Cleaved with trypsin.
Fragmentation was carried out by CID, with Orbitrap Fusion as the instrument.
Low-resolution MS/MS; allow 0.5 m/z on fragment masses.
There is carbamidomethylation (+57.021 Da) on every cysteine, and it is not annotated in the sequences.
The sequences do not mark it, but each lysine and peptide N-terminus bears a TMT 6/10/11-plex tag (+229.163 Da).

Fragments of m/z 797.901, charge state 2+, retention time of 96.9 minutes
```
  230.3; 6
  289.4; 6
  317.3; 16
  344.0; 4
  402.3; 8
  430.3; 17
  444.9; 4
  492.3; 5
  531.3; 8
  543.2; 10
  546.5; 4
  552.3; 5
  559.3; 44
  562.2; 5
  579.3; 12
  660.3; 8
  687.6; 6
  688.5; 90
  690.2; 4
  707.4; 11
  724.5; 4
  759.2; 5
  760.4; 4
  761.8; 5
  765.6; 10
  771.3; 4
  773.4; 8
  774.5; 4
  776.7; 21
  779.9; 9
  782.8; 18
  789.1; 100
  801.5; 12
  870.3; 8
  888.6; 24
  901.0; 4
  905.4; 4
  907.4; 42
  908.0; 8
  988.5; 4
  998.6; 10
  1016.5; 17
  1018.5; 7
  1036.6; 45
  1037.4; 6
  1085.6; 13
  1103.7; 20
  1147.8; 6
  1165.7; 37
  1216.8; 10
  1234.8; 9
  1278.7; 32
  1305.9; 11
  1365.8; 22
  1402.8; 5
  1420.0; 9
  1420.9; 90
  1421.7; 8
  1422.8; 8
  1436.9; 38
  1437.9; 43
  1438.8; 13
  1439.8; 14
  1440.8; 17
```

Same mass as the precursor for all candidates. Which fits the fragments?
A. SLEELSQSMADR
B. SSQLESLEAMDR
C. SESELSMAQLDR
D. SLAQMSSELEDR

A
Matching b and y ions: 18 for A, 7 for B, 5 for C and 7 for D.

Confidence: 99%
Fragment annotation: 492.3 y4 | 579.3 y5 | 707.4 y6 | 907.4 y8 | 1036.6 y9 | 1165.7 y10 | 1278.7 y11 | 317.3 b1 | 430.3 b2 | 559.3 b3 | 688.5 b4 | 801.5 b5 | 888.6 b6 | 1016.5 b7 | 1103.7 b8 | 1234.8 b9 | 1305.9 b10 | 1420.9 b11 | 562.2 y5-NH3 | 690.2 y6-NH3 | 1018.5 y9-H2O | 1147.8 y10-H2O | 998.6 b7-H2O | 1085.6 b8-H2O | 1216.8 b9-H2O | 1402.8 b11-H2O | 289.4 a1 | 402.3 a2 | 531.3 a3 | 660.3 a4 | 773.4 a5 | 789.1 precursor-H2O 2+ | 1037.4 y9 iso1 | 1421.7 b11 iso1